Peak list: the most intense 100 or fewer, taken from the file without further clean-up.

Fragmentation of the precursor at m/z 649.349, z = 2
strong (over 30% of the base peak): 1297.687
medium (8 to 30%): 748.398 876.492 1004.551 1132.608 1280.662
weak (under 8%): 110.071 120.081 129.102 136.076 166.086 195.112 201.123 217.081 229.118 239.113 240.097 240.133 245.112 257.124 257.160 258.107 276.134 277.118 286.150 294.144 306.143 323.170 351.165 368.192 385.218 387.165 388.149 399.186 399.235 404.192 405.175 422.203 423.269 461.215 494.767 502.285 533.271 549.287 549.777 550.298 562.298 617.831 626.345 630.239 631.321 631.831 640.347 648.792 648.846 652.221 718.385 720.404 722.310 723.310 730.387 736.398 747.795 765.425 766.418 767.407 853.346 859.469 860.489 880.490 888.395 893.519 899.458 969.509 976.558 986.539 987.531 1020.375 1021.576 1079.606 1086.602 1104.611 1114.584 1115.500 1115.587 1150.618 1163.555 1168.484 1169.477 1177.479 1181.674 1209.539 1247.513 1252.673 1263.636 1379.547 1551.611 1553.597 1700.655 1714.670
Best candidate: RELYSVKQQF
Estimated confidence: firm
Close rivals: none found
Matched intensity: 71% | Backbone bonds with an ion: 7 of 9 | Protein's organism: Homo sapiens
Interpreted peaks: 120.081 [Imm-F], 136.076 [Imm-Y], 166.086 [y1], 276.134 [y2-H2O], 277.118 [y2-NH3], 286.150 [b2], 294.144 [y2], 385.218 [int(KQQ)], 399.235 [b3], 404.192 [y3-H2O], 405.175 [y3-NH3], 422.203 [y3], 533.271 [y4-NH3], 550.298 [y4], 562.298 [b4], 631.321 [b5-H2O], 640.347 [precursor-H2O++], 718.385 [y6-H2O], 720.404 [a6], 730.387 [b6-H2O], 736.398 [y6], 748.398 [b6], 859.469 [b7-NH3], 876.492 [b7], 899.458 [y7], 976.558 [a8], 986.539 [b8-H2O], 1004.551 [b8], 1104.611 [a9], 1132.608 [b9], 1297.687 [precursor]

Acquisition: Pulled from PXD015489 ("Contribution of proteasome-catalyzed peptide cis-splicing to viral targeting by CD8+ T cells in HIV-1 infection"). The biological source of the sample is Homo sapiens. Experimental condition: strain: C8166; material: T cell line cells; treatment: uninfected; extract: HLA class I-bound peptides (W6/32 immunoprecipitation). The workflow contained no protease digestion step. Instrument | Orbitrap Fusion Lumos.